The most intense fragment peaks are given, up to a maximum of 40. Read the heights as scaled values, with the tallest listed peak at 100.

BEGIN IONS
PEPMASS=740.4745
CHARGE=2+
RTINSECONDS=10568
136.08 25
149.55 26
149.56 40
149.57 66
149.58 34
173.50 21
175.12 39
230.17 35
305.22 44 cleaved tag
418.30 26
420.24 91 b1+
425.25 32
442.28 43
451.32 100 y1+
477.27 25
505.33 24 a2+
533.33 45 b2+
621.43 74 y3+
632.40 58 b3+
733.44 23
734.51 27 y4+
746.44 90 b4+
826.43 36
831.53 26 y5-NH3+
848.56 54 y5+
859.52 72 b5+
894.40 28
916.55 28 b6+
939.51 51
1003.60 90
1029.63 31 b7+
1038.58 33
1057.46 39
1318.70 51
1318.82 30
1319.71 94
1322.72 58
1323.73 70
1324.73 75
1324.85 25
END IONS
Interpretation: (tmtpro)-DLVNIGLK(tmtpro) [very high]
Calculated mass: 1478.9318 Da; Matched intensity: 41%; Bond coverage: 7 of 7; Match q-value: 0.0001; Taxon: Mus musculus; Residues the ladder does not order: none
Likely interfering peptide: (tmtpro)-GDYSVLVPGLR (2+, m/z 740.43): 175.12 is y1+, 442.28 is y4+, 477.27 is b2+, 826.43 is b5+, 939.51 is b6+, 1003.60 is y9+, 1038.58 is b7+

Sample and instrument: The sample material stems from Mus musculus. Proteins were digested with trypsin. Instrument: Orbitrap Fusion, HCD.